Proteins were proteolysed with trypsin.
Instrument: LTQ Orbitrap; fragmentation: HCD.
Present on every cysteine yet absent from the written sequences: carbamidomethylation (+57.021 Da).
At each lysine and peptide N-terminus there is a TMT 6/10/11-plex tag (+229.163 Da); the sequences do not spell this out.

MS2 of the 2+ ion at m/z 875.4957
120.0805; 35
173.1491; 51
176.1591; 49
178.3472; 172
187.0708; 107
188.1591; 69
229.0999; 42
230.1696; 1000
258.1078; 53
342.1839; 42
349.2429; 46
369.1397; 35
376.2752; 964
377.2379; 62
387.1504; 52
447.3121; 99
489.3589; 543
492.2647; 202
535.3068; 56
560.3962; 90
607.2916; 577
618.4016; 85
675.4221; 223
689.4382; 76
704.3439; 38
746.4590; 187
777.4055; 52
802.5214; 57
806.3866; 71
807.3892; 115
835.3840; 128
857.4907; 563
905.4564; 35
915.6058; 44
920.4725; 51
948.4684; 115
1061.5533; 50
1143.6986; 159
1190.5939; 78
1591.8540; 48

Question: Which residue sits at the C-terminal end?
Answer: It is lysine (K).

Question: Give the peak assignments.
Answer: 376.2752 is y1 +K | 447.3121 is y2 +A | 560.3962 is y3 +L | 689.4382 is y4 +E | 802.5214 is y5 +L | 915.6058 is y6 +L | 1143.6986 is y8 +PM | 377.2379 is b1 +F | 492.2647 is b2 +D | 607.2916 is b3 +D | 704.3439 is b4 +P | 835.3840 is b5 +M | 948.4684 is b6 +L | 1061.5533 is b7 +L | 1190.5939 is b8 +E | 349.2429 is a1 | 807.3892 is a5 | 920.4725 is a6 | 229.0999 is internal PM | 342.1839 is internal PML | 120.0805 is imm. F | 230.1696 is tag ion

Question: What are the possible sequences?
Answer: FDDPMLLELAK
Match confidence: confident, 99%

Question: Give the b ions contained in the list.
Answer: b1, b2, b3, b4, b5, b6, b7 and b8.